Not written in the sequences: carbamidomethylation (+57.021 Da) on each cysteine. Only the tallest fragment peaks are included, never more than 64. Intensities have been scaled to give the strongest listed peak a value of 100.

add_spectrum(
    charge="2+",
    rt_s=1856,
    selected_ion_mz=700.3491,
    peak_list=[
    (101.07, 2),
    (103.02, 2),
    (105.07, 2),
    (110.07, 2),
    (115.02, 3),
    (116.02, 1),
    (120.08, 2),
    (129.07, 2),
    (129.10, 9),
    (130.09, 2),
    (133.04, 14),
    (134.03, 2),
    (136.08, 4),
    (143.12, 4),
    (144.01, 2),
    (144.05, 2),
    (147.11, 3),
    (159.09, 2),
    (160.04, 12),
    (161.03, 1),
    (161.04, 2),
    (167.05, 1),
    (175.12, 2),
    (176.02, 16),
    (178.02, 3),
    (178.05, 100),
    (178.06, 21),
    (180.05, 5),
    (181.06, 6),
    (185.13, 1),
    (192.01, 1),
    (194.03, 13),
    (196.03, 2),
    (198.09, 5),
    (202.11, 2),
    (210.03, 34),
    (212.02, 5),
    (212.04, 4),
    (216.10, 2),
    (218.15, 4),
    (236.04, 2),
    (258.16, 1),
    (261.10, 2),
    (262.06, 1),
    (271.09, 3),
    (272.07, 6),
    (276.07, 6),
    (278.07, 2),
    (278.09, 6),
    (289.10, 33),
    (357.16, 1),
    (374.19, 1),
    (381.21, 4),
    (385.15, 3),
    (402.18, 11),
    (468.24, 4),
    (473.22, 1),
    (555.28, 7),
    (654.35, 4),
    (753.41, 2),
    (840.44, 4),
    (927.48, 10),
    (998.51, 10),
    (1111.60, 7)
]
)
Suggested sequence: CQLASSVVSSYAK
Assignment confidence: 99%
Molecular formula: C59H98N16O21S; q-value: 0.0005; Neutral mass: 1398.684 Da; Order not shown by the fragments: C1-Q2
Annotated peaks: 289.10 (b2) | 133.04 (a1) | 402.18 (b3) | 927.48 (y9) | 998.51 (y10) | 129.10 (y1-H2O) | 1111.60 (y11) | 555.28 (y5) | 272.07 (b2-NH3) | 654.35 (y6) | 136.08 (immonium Y) | 218.15 (y2) | 840.44 (y8) | 381.21 (y3) | 468.24 (y4) | 385.15 (b3-NH3) | 147.11 (y1) | 271.09 (b2-H2O) | 753.41 (y7) | 130.09 (y1-NH3) | 261.10 (a2) | 101.07 (immonium Q) | 473.22 (b4) | 374.19 (a3)

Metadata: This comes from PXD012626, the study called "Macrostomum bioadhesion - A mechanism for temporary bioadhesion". The sample originates from Macrostomum lignano. Footprint, tail tissue or PNA pull-down proteins reduced (DTT), alkylated (iodoacetamide), digested with trypsin, chymotrypsin, V8, LysC or LysN, ZipTip C18 cleanup; nano-HPLC C18 column coupled to Q Exactive. Digestion was done with trypsin. Instrument: Q Exactive (fragmentation by HCD).